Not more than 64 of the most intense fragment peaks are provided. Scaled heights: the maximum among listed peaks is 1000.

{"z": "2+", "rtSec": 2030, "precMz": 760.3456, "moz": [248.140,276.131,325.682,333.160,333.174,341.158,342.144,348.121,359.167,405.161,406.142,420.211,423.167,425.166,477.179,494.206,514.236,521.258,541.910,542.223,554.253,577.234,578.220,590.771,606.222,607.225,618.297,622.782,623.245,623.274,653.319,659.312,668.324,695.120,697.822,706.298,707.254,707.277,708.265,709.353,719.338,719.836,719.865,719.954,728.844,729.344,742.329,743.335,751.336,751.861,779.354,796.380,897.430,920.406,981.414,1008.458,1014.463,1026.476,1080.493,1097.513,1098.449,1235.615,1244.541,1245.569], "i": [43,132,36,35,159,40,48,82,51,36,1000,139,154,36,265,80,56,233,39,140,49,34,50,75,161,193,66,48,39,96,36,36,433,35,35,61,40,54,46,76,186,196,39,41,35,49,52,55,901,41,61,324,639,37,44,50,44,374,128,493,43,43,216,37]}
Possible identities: {"QFM(ox)AETQFTSGEK": "99%"}
Mods: oxidation on M3
Formula: C65H98N16O24S
Monoisotopic mass: 1518.6661 Da
Precursor mass error: +7.0 ppm
Share of listed intensity explained: 74%
Cleavages seen: 10 of 12
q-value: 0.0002
Source protein: Caprin-1 (CAPRIN1, Q14444)
Species: Homo sapiens
Neutral mass: 1518.677 Da
Peak identities: 333.174 is y3 | 420.211 is y4 | 521.258 is y5 | 668.324 is y6 | 796.380 is y7 | 897.430 is y8 | 1026.476 is y9 | 1097.513 is y10 | 622.782 is y11++ | 276.131 is b2 | 423.167 is b3 | 494.206 is b4 | 623.245 is b5 | 1244.541 is b11 | 779.354 is y7-NH3 | 1008.458 is y9-H2O | 1080.493 is y10-NH3 | 405.161 is b3-H2O | 406.142 is b3-NH3 | 477.179 is b4-NH3 | 606.222 is b5-NH3 | 706.298 is b6-H2O | 707.277 is b6-NH3 | 981.414 is b8-H2O | 248.140 is a2 | 751.336 is prec-H2O++ | 348.121 is M(ox)AE internal

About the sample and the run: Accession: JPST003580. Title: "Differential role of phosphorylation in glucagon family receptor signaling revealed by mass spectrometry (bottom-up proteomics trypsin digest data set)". Biological source: Homo sapiens. Recorded for this sample: strain: FreeStyle 293-F; material: cells; treatment: biotinylated GCGR agonist; dose: 1 µM; time: 10 min. Protease used: trypsin.